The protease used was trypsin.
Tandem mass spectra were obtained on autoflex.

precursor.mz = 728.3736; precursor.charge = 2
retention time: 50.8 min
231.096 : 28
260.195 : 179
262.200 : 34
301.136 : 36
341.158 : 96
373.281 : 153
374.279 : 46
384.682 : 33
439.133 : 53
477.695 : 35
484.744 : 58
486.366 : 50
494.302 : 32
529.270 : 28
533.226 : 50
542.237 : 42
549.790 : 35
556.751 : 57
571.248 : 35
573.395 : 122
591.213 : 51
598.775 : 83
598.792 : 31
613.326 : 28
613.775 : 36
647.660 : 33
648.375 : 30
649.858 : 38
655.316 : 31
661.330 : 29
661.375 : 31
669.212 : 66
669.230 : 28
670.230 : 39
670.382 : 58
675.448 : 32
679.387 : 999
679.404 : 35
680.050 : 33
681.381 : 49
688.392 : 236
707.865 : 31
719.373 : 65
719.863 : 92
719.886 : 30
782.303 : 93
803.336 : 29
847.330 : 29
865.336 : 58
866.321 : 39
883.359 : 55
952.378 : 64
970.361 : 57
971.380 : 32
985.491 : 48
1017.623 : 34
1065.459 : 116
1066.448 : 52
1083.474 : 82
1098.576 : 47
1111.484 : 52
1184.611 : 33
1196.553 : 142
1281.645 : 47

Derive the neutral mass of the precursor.
1454.733 Da, obtained as 2 × (m/z − 1.00728).

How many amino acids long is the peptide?
Its length is 12 residues.

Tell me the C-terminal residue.
It is lysine (K).

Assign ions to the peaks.
y2 (260.195); y3 (373.281); y4 (486.366); y5 (573.395); y9 (1017.623); y10 (1184.611); b3 (439.133); b5 (669.230); b6 (782.303); b7 (883.359); b9 (1083.474); b9(2+) (542.237); b10 (1196.553); b10(2+) (598.775); b11(2+) (655.316); y11-H2O (1281.645); b3-H3PO4 (341.158); b5-H3PO4 (571.248); b7-H2O (865.336); b7-NH3 (866.321); b8-H2O (952.378); b9-H3PO4 (985.491); b9-H2O (1065.459); b9-NH3 (1066.448); b9-H2O(2+) (533.226); b10-H3PO4 (1098.576); b10-H3PO4(2+) (549.790); precursor-H3PO4(2+) (679.387); precursor-H2O(2+) (719.373); precursor-NH3(2+) (719.863); TE internal (231.096)

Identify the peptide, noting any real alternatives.
RDS(ph)TEITSILLK
Match confidence: very strong
Competing matches: -

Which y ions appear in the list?
y2, y3, y4, y5, y9 and y10.

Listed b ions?
b3, b5, b6, b7, b9, b10 and b11.

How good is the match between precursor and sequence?
With a calculated m/z of 728.3764, the error comes to -3.8 ppm.

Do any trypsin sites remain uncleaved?
Yes: after R1 (1 in all).